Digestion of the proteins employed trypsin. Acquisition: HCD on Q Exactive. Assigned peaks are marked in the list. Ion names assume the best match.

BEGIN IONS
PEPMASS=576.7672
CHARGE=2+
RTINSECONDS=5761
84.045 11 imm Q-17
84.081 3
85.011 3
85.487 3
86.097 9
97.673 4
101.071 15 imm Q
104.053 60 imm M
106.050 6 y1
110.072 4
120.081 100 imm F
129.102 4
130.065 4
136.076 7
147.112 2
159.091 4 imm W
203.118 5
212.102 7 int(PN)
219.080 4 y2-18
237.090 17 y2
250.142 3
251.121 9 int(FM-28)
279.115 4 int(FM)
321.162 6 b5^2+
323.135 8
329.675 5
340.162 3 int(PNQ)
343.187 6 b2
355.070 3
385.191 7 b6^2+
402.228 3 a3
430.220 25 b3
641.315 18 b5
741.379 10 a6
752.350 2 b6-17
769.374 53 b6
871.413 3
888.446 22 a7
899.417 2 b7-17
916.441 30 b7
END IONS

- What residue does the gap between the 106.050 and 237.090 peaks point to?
  gap=131.040; residue=methionine (M); residue mass=131.040

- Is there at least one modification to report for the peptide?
  No, nothing to report.

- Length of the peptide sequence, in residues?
  A total of 9 residues.

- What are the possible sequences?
  - RWSPNQFMS 99%